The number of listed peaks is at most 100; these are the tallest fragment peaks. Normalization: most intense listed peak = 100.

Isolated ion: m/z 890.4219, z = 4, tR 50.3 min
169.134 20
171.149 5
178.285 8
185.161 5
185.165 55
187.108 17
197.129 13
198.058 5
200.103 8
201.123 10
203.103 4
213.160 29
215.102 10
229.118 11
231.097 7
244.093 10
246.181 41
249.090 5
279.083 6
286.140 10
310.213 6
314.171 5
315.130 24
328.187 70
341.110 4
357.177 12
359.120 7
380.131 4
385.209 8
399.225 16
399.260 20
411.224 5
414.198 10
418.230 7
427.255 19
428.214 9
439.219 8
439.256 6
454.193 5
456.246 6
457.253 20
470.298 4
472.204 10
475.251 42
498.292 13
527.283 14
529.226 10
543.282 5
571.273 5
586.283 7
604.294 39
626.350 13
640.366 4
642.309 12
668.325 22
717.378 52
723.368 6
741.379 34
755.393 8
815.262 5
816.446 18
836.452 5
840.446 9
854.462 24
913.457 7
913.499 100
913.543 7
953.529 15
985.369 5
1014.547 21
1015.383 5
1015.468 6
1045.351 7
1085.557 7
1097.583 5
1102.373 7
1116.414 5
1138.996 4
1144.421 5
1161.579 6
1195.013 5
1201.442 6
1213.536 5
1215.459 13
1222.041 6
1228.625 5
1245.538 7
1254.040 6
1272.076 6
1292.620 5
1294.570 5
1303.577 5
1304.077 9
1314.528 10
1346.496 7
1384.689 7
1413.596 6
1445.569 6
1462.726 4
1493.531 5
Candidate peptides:
  LVDVAQDLVVTEDDC(+57.02)GTHEGIMM(+15.99)TPVIEGGDVK: 0.90
  LVDVAQDLVVTEDDC(+57.02)GTHEGIM(+15.99)MTPVIEGGDVK: 0.05
Monoisotopic mass: 3557.6576 Da | Precursor error: +0.3 ppm | Explained intensity: 77% | Cleavages seen: 21 of 32 | Protein: DNA-directed RNA polymerase subunit beta' (rpoC, P0A8T8) | Location: 800-832 | Precursor neutral mass: 3557.658 Da
What each peak is, taking the likeliest candidate:
169.134 internal-PV-CO
185.165 a2
187.108 internal-VD-CO
197.129 internal-PV
200.103 internal-AQ
201.123 internal-VT
203.103 internal-TE-CO
213.160 b2
215.102 internal-VD
229.118 internal-DL
231.097 internal-TE
244.093 internal-QD
246.181 y2
249.090 internal-M(+15.99)T
279.083 internal-MM(+15.99)
286.140 internal-DVA
310.213 internal-PVI
314.171 internal-VDV
315.130 internal-AQD
328.187 b3
357.177 internal-QDL
359.120 internal-EGGD
380.131 internal-MM(+15.99)T
385.209 internal-VDVA
399.225 internal-VIEG
399.260 a4
414.198 internal-DVAQ
418.230 y4
427.255 b4
428.214 internal-AQDL
439.256 internal-PVIE
456.246 internal-QDLV
457.253 y9++
470.298 a5
475.251 y5
498.292 b5
586.283 y6-H2O
604.294 y6
626.350 b6
717.378 y7
723.368 b7-H2O
741.379 b7
816.446 y8
836.452 b8-H2O
854.462 b8
913.499 y9
953.529 b9
1014.547 y10
1097.583 y11-CH4SO
1138.996 y21++
1161.579 y11
1195.013 y22-NH3++
1222.041 y23-CH4SO++
1228.625 y12-CH4SO
1245.538 y23-NH3++
1254.040 y23++
1292.620 y12
1294.570 y24-H2O++
1303.577 y24++
1304.077 y24++ isotope
1462.726 y14

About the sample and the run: Sample: Escherichia coli. The proteins underwent trypsin digestion. Instrument for these spectra: Orbitrap Fusion Lumos.